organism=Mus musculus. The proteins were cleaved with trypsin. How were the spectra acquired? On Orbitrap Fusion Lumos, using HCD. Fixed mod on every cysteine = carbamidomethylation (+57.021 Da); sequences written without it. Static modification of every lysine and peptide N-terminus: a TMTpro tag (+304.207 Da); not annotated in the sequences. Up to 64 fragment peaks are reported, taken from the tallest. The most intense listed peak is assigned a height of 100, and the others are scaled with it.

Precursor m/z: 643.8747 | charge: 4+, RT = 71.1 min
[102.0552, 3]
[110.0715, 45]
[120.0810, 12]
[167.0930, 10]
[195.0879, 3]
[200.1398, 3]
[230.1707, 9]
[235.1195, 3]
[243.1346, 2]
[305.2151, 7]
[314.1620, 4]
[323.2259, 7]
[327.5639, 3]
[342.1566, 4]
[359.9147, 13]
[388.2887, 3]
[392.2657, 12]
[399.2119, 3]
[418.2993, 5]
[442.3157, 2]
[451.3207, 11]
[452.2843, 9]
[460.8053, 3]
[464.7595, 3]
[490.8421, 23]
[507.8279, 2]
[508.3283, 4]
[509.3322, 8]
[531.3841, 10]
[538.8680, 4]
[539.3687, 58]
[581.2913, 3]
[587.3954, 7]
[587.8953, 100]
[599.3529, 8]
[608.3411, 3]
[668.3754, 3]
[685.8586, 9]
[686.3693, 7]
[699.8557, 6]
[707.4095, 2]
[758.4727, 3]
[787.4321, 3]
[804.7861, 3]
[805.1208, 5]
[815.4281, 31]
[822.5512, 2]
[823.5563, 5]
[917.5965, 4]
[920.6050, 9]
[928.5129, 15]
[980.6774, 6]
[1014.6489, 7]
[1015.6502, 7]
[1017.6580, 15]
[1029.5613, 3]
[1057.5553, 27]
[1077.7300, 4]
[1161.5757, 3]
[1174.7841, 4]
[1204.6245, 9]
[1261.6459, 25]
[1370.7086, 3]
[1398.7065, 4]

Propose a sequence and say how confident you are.
#1 FFSELEFGHPPPKK [99%]

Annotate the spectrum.
102.06 → Imm-E
110.07 → Imm-H
120.08 → Imm-F
167.09 → int. GH-CO
195.09 → int. GH
235.12 → int. HP
243.13 → int. EL
305.22 → tag ion
327.56 → y3+++
342.16 → int. FGH
359.91 → y4+++
392.27 → y5+++
442.32 → y2++
451.32 → y1
452.28 → b1
490.84 → y3++
539.37 → y4++
587.90 → y5++
599.35 → b2
668.38 → b3-H2O
699.86 → b9++
758.47 → y8++
787.43 → a4
815.43 → b4
928.51 → b5
980.68 → y3
1029.56 → a6
1057.56 → b6
1077.73 → y4
1174.78 → y5
1204.62 → b7
1261.65 → b8
1370.71 → a9
1398.71 → b9

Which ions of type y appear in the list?
y1, y2, y3, y4, y5 and y8.

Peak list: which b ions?
b1, b2, b4, b5, b6, b7, b8 and b9.